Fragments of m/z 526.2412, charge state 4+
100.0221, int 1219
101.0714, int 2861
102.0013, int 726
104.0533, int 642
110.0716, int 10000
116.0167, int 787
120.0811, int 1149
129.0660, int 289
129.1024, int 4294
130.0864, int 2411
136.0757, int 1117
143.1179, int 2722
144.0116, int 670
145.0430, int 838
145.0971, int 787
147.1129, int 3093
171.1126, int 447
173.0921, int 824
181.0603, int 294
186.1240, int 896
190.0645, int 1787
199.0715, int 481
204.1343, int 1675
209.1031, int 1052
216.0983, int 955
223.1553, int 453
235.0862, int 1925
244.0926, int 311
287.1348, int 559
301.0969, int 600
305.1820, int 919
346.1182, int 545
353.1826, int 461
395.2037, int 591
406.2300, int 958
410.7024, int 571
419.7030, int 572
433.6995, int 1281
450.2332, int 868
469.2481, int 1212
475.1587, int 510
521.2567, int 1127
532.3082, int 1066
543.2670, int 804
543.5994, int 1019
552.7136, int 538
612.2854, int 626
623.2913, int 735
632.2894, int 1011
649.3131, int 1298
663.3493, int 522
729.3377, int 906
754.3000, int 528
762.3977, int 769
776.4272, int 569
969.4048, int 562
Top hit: [+57.0215]-C[+57.0215]QEPC[+57.0215]RDTVHIQDTTGK [0.75]
Assignments: 101.0714 = Imm-Q | 110.0716 = Imm-H | 129.1024 = y1-H2O | 130.0864 = y1-NH3 | 147.1129 = y1 | 186.1240 = y2-H2O | 190.0645 = a1 | 204.1343 = y2 | 216.0983 = internal QD-CO | 244.0926 = internal QD | 305.1820 = y3 | 346.1182 = b2 | 406.2300 = y4 | 450.2332 = y8++ | 475.1587 = b3 | 521.2567 = y5 | 543.2670 = y14+++ | 543.5994 = y14+++ 13C | 552.7136 = b8++ | 632.2894 = y6-NH3 | 649.3131 = y6 | 729.3377 = internal PC[+57.0215]RDTV | 762.3977 = y7

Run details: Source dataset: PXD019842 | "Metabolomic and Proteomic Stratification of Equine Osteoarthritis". The sample comes from Equus caballus. Conditions of this sample: material: synovial fluid; extract: ProteoMiner depleted. Proteolysis was carried out with trypsin. The mass spectrometer used for acquisition was Q Exactive.